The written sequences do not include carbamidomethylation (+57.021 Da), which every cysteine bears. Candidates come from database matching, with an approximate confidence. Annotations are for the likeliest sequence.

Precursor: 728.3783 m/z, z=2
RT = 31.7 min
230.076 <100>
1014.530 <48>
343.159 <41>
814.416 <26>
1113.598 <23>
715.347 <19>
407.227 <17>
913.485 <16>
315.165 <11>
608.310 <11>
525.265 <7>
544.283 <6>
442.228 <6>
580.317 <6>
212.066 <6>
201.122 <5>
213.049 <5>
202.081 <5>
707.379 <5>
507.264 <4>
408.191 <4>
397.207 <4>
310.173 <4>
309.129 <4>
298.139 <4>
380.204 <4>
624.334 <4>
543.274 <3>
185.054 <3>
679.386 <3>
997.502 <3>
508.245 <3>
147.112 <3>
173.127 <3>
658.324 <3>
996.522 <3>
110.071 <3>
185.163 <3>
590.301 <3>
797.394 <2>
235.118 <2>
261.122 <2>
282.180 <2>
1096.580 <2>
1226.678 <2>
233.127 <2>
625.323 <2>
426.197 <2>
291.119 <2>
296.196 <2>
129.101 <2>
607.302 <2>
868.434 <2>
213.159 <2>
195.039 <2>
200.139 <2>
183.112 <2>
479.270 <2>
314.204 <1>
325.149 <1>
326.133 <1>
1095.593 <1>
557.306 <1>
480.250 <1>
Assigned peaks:
y1 147.11
y2 310.17
y3 407.23
y4 544.28
y5 658.32
y6 715.35
y7 814.42
y8 913.49
y9 1014.53
y10 1113.60
y10 2+ 557.31
y11 1226.68
b2 230.08
b3 343.16
b4 442.23
b5 543.27
b10 2+ 525.27
y1-H2O 129.10
y7-NH3 797.39
y9-H2O 996.52
y9-NH3 997.50
y10-H2O 1095.59
y10-NH3 1096.58
b2-H2O 212.07
b2-NH3 213.05
b3-H2O 325.15
b3-NH3 326.13
b6-H2O 624.33
a2 202.08
a3 315.17
VT-CO internal 173.13
VT-H2O internal 183.11
IV-CO internal 185.16
VT internal 201.12
IV internal 213.16
PY-CO internal 233.13
HP internal 235.12
PY internal 261.12
IVT-H2O internal 296.20
GNH internal 309.13
IVT internal 314.20
immonium H 110.07
Assignment: DNIVTVVGNHPYK
Est. probability: 99%
Molecular formula: C65H102N18O20; Monoisotopic mass: 1454.7518 Da; Cleavages seen: 11 of 12; Measured neutral mass: 1454.742 Da

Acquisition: Proteins were subjected to digestion with trypsin. Instrument: Orbitrap Exploris 480; fragmentation: HCD.